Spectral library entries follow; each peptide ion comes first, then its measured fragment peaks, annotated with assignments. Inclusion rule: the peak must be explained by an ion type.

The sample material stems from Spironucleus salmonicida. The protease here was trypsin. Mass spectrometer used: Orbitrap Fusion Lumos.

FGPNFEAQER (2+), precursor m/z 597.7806
- 120.081; 10 <F immonium>
- 175.119; 14 <y1>
- 212.102; 11 <internal PN>
- 495.734; 51 <y8 2+>
- 503.256; 23 <y4>
- 632.297; 66 <y5>
- 779.366; 100 <y6>
- 893.406; 77 <y7>
Assignment confidence: high, 99%

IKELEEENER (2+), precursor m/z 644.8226
- 371.228; 8 <b3>
- 588.278; 60 <y9 2+>
- 676.286; 13 <y5>
- 805.328; 32 <y6>
- 918.416; 49 <y7>
- 968.445; 8 <b8-NH3>
- 1029.446; 22 <y8-H2O>
- 1047.455; 100 <y8>
Assignment confidence: high, 99%

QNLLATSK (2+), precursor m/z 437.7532
- 129.102; 35 <y1-H2O>
- 130.086; 12 <y1-NH3>
- 147.112; 19 <y1>
- 199.180; 5 <internal LL-CO>
- 216.134; 11 <y2-H2O>
- 225.098; 18 <b2-H2O>
- 226.082; 17 <b2-NH3>
- 227.175; 4 <internal LL>
- 234.144; 44 <y2>
- 243.108; 5 <b2>
- 317.179; 3 <y3-H2O>
- 335.192; 43 <y3>
- 338.181; 14 <b3-H2O>
- 339.165; 30 <b3-NH3>
- 356.191; 4 <b3>
- 388.218; 23 <y4-H2O>
- 406.228; 100 <y4>
- 428.747; 56 <parent-H2O 2+>
- 451.266; 11 <b4-H2O>
- 501.302; 5 <y5-H2O>
- 519.313; 65 <y5>
- 522.302; 11 <b5-H2O>
- 632.396; 26 <y6>
- 746.438; 5 <y7>
Assignment confidence: high, 99%

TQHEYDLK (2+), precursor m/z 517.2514
- 129.103; 35 <y1-H2O>
- 130.086; 14 <y1-NH3>
- 147.113; 21 <y1>
- 230.113; 15 <b2>
- 260.197; 100 <y2>
- 267.109; 14 <internal HE>
- 367.172; 22 <b3>
- 538.287; 18 <y4>
- 545.199; 77 <internal HEYD>
- 667.328; 17 <y5>
- 774.302; 43 <b6>
- 804.387; 52 <y6>
Assignment confidence: high, 99%